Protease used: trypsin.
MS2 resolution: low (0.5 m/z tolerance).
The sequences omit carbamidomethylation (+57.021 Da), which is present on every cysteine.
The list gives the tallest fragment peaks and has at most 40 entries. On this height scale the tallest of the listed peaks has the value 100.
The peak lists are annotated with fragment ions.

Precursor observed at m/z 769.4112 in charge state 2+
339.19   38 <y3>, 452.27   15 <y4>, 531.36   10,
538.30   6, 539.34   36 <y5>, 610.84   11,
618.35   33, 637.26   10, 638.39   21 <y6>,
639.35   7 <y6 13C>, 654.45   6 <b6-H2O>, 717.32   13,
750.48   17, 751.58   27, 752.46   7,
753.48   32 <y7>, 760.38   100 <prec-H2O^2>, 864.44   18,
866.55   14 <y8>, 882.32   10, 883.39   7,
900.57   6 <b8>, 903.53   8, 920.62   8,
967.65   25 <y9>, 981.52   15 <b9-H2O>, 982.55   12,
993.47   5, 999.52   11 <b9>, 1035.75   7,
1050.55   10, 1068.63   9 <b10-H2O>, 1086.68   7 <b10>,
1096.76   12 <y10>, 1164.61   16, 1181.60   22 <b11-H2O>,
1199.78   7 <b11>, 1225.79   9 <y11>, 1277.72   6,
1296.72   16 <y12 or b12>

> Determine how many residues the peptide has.
It has 14 residues.

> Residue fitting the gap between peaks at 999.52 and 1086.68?
gap=87.16; residue=serine (S); residue mass=87.03

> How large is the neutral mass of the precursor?
M = (m/z − 1.00728) × 2 = 1536.808 Da.

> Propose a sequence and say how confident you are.
QLAEETIDVSLPGR(+10)
Est. probability: 99%

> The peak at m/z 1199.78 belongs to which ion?
mz=1199.78; ion=b11; description=the first 11 residues (QLAEETIDVSL), charge 1+

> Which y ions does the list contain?
y3, y4, y5, y6, y7, y8, y9, y10 and y11.

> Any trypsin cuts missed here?
No, none.